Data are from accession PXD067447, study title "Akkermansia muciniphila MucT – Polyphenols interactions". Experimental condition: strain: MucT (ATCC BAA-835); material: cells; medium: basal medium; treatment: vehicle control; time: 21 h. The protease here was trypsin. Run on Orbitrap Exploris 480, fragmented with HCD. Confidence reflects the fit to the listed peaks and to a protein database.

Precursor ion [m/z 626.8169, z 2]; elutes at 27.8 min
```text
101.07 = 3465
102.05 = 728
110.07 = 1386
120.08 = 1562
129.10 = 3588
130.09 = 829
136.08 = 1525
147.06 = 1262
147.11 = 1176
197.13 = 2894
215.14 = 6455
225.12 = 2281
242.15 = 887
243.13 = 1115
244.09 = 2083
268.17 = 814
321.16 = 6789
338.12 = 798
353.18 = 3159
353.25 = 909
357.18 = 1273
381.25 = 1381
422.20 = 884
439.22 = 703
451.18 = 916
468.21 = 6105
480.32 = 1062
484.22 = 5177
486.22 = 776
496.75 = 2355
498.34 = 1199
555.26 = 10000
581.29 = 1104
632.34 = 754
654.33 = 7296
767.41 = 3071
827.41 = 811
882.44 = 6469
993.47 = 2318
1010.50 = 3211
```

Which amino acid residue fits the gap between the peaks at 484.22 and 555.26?
gap=71.04; residue=alanine (A); residue mass=71.04

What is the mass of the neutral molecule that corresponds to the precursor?
With 1.00728 as the proton mass, (m/z − 1.00728) × 2 = 1251.619 Da.

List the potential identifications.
{"ELQDLVAYC[Propionamide]K": "90%"}

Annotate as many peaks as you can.
- 101.07: imm(Q)
- 102.05: a1
- 129.10: y1-H2O
- 130.09: y1-NH3
- 136.08: imm(Y)
- 147.11: y1
- 215.14: a2
- 225.12: b2-H2O
- 242.15: internal-LQ
- 243.13: b2
- 244.09: internal-QD
- 321.16: y2
- 338.12: internal-YC[Propionamide]
- 353.18: b3-H2O
- 357.18: internal-LQD
- 468.21: b4-H2O
- 484.22: y3
- 486.22: b4
- 496.75: y8-H2O 2+
- 555.26: y4
- 581.29: b5-H2O
- 654.33: y5
- 767.41: y6
- 882.44: y7
- 993.47: y8-NH3
- 1010.50: y8